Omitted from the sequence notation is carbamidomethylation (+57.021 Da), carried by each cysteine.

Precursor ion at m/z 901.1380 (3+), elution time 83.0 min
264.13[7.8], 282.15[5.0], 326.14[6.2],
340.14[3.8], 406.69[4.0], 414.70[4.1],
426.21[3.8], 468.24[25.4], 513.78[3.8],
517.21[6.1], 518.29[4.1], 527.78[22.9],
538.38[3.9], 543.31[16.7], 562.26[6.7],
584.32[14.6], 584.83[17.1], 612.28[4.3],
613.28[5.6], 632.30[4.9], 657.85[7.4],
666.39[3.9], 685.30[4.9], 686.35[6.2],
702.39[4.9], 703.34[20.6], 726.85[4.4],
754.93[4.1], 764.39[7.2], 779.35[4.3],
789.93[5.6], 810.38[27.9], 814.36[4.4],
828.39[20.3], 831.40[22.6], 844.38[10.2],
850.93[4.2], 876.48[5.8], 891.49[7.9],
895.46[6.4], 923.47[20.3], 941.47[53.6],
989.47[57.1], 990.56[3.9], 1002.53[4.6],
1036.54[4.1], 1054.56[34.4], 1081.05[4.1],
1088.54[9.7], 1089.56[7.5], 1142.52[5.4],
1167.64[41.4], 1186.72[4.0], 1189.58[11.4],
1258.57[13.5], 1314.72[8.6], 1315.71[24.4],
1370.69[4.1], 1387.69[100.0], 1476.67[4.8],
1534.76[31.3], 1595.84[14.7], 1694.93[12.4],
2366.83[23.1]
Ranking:
* IPGM(ox)SQPTILLFPTTVSAQCPAEVK (confidence 0.98)
Chemical formula: C120H197N29O37S2 | Theoretical neutral mass: 2700.3867 Da | Precursor error: +2.0 ppm | Matched intensity: 63% | Backbone bonds with an ion: 12 of 24 | Neutral mass: 2700.392 Da | Stretches of unproven order: I1-Q6, P7-T8, P13-T14, S17-A18, P21-K25
Matched peaks: 543.31: y5 | 703.34: y6 | 831.40: y7 | 989.47: y9 | 1088.54: y10 | 1189.58: y11 | 1387.69: y13 | 1534.76: y14 | 1036.54: y19²⁺ | 828.39: b8 | 941.47: b9 | 1054.56: b10 | 1167.64: b11 | 1314.72: b12 | 814.36: y7-NH3 | 612.28: b6-H2O | 764.39: b8-CH4SO | 810.38: b8-H2O | 923.47: b9-H2O | 990.56: b10-CH4SO | 1595.84: b15-H2O | 1694.93: b16-H2O | 895.46: p-NH3³⁺ | 517.21: int PGM(ox)SQ

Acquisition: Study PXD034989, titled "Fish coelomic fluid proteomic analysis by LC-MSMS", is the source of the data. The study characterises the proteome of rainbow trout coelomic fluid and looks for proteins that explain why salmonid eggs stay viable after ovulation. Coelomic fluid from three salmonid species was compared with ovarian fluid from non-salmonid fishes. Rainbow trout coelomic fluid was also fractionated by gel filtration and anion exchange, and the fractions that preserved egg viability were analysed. Digestion of the proteins employed trypsin. Note that the instrument was timsTOF Pro.